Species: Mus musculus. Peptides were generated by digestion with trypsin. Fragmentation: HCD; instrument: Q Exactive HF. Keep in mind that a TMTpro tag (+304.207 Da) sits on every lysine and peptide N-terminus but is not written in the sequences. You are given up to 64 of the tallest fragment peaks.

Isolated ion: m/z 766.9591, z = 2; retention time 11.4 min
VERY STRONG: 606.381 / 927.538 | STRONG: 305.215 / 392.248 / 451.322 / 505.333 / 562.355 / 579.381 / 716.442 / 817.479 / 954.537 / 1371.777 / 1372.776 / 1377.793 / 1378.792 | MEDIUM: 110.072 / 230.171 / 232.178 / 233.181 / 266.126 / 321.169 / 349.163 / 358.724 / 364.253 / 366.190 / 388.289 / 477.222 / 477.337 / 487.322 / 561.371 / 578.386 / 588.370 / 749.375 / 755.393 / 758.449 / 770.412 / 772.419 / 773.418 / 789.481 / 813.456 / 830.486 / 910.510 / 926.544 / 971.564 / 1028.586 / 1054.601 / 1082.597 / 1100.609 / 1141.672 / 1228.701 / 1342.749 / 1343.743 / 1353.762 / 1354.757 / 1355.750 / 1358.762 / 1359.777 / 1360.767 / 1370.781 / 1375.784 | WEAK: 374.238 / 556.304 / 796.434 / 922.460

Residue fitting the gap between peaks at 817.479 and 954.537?
Difference 137.058, in line with histidine (H) (residue mass 137.059).

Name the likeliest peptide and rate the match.
SLTPNHQK
P(correct): 0.99

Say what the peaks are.
451.322: y1; 579.381: y2; 716.442: y3; 830.486: y4; 927.538: y5; 1028.586: y6; 1141.672: y7; 392.248: b1; 505.333: b2; 606.381: b3; 817.479: b5; 954.537: b6; 1082.597: b7; 561.371: y2-H2O; 562.355: y2-NH3; 813.456: y4-NH3; 910.510: y5-NH3; 487.322: b2-H2O; 588.370: b3-H2O; 364.253: a1; 477.337: a2; 578.386: a3; 789.481: a5; 926.544: a6; 1054.601: a7; 758.449: precursor-NH3^2; 266.126: int HQ; 349.163: int PNH; 477.222: int PNHQ; 110.072: immonium H; 305.215: intact tag

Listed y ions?
y1, y2, y3, y4, y5, y6 and y7.

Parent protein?
Caveolae-associated protein 2 (Cavin2, Q63918), residues 274 to 281.

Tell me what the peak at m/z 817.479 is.
You are looking at b5 at m/z 817.479, which corresponds to the first 5 residues (SLTPN), charge 1+.

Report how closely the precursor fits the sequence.
Using the theoretical m/z of 766.9557, one obtains an error of +4.5 ppm.